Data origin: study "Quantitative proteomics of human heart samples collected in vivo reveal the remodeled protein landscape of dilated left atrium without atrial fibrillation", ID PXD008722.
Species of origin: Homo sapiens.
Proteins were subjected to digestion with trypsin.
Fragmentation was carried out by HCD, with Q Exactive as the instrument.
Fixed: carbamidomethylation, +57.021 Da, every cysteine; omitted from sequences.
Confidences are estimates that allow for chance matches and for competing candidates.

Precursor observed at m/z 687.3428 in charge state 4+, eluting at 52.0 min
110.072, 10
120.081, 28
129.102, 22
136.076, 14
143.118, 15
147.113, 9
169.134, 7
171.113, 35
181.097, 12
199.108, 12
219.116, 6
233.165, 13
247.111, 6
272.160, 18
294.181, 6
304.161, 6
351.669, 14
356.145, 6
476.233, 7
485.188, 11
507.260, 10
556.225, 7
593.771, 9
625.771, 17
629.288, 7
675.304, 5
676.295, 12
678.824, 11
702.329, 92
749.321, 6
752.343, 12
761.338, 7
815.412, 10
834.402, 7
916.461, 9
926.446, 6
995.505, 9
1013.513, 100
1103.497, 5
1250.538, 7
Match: VATPVDW[Trp->Kynurenin]KDGDSVM[Oxidation]VLPTIPEEEAK
Certainty: 30%
Also possible: other 70%
Precursor neutral mass: 2745.342 Da
Marked peaks: {"129.102": "y1-H2O+", "143.118": "a2+", "147.113": "y1+", "171.113": "b2+", "181.097": "internal-TP-H2O", "199.108": "internal-TP", "219.116": "internal-VM[Oxidation]-CO", "247.111": "internal-VM[Oxidation]", "272.160": "b3+", "351.669": "y6++", "356.145": "internal-PEE", "476.233": "y4+", "485.188": "internal-PEEE", "507.260": "y9++", "556.225": "internal-PEEEA", "629.288": "b12-H2O++", "678.824": "b13-H2O++", "702.329": "y6+", "752.343": "b14-H2O++", "815.412": "y7+", "916.461": "y8+", "995.505": "y9-H2O+", "1013.513": "y9+"}